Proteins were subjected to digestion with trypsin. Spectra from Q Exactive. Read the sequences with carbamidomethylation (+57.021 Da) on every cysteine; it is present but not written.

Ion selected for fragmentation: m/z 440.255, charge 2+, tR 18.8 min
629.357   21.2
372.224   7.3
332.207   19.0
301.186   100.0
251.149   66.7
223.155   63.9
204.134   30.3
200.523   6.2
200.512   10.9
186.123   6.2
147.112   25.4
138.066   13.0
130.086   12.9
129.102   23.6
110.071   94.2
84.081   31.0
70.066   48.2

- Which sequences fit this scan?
  HLVASAPGK - secure

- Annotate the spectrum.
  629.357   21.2 y7
372.224   7.3 y4
332.207   19.0 b3-18
301.186   100.0 y3
251.149   66.7 b2
223.155   63.9 a2
204.134   30.3 y2
200.523   6.2 ?
200.512   10.9 ?
186.123   6.2 y2-18
147.112   25.4 y1
138.066   13.0 ?
130.086   12.9 y1-17
129.102   23.6 y1-18
110.071   94.2 immonium H
84.081   31.0 immonium K-17
70.066   48.2 immonium P

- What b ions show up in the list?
  b2.